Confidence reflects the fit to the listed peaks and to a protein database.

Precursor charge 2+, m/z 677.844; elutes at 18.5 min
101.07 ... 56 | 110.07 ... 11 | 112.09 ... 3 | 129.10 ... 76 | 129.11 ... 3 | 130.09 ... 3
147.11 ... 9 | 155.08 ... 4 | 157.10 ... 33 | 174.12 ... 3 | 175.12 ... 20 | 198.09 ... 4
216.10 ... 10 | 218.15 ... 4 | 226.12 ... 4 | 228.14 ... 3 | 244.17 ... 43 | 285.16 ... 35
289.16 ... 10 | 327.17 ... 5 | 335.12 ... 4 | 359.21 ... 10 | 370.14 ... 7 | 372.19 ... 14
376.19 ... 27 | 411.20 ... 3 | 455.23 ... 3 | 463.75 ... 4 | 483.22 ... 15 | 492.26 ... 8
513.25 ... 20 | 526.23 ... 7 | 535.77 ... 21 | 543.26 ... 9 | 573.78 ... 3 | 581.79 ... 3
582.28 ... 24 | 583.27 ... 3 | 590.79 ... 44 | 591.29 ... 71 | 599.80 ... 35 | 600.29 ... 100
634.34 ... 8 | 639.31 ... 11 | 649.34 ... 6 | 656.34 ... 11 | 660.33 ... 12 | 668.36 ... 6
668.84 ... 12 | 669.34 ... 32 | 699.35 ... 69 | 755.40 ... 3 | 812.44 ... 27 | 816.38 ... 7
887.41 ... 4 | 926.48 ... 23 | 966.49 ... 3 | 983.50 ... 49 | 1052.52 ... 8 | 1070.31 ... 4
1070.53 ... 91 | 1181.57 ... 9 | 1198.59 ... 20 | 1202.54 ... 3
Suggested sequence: GVQSGNLVSHSNR
Posterior probability: 99%
Calculated mass: 1353.6749 Da | Intensity explained: 87% | Bond coverage: 12 of 12 | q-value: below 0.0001 | Protein: Large ribosomal subunit protein bL28 (rpmB, A0A3G8M5M3) | Order taken from the database: none
Fragment assignments: immonium Q at 101.07; immonium H at 110.07; immonium R-NH3 at 112.09; a2 at 129.10; immonium R at 129.11; b2 at 157.10; y1 at 175.12; int(QS-H2O) at 198.09; int(QS) at 216.10; int(VQ) at 228.14; b3 at 285.16; y2 at 289.16; b4 at 372.19; y3 at 376.19; b5-H2O at 411.20; y8-NH3^2 at 455.23; y8^2 at 463.75; y9^2 at 492.26; y4 at 513.25; b6-NH3 at 526.23; y10^2 at 535.77; b6 at 543.26; b12-H2O^2 at 581.79; y5-H2O at 582.28; y5-NH3 at 583.27; b12^2 at 590.79; y11-NH3^2 at 591.29; y11^2 at 599.80; y5 at 600.29; b7-NH3 at 639.31; y12^2 at 649.34; b7 at 656.34; precursor-H2O^2 at 668.84; precursor-NH3^2 at 669.34; y6 at 699.35; b8 at 755.40; y7 at 812.44; y8 at 926.48; y9 at 983.50; y10-H2O at 1052.52; y10 at 1070.53; y11-NH3 at 1181.57; y11 at 1198.59

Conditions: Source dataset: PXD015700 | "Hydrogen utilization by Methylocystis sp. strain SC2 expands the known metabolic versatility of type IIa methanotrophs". Origin (species): Methylocystis hydrogenophila. Sample conditions: strain: SC2; material: cells. The peptides result from digestion with trypsin. What were the spectra measured on? Q Exactive.